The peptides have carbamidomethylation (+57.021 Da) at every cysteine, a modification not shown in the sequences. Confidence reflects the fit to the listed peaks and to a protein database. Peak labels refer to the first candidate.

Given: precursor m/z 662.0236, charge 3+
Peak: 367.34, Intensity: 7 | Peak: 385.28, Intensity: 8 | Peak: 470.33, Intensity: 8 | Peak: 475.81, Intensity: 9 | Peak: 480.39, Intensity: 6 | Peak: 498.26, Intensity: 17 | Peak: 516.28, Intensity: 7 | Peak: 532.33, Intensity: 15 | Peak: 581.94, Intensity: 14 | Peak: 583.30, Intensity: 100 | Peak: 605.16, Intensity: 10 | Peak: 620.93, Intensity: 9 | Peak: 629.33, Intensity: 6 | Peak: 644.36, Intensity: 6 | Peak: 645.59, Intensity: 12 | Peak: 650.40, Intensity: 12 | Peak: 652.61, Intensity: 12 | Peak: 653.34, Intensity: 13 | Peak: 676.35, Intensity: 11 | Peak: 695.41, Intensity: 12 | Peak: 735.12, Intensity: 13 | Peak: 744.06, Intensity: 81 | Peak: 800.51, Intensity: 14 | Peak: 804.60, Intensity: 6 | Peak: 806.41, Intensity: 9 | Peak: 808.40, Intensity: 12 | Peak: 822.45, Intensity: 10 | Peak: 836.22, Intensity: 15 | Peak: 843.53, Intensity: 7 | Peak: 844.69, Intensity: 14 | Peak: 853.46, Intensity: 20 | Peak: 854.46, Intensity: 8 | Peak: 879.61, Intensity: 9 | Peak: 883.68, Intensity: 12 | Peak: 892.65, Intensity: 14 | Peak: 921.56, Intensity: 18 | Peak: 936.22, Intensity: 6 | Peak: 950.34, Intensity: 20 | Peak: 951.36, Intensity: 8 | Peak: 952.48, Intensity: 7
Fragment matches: 385.28: b4, 470.33: a5, 475.81: y9(2+), 480.39: b5-H2O, 498.26: b5, 532.33: y10(2+), 581.94: y11(2+), 605.16: y6, 676.35: y7 or b7-H2O, 695.41: y14(2+), 744.06: y15(2+), 800.51: y16(2+), 822.45: b9, 836.22: y8 or y17(2+), 892.65: y18(2+), 921.56: b10, 936.22: y19(2+), 950.34: y9, 951.36: y9 isotope
Hits:
  ISLALPVGAVINCADNTGAK (0.99)
PTMs: only the fixed ones
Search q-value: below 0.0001
Residues the ladder does not order: L3-A4, V7-A9, N12-A14, D15-K20

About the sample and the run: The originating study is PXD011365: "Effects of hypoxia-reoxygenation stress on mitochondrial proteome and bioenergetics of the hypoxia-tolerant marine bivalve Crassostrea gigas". The sample material stems from Magallana gigas. Experimental condition: material: gill mitochondria; extract: phosphoprotein-enriched mitochondrial proteins. The peptides come from proteins digested with trypsin. Expect fragment mass errors of up to 0.5 m/z.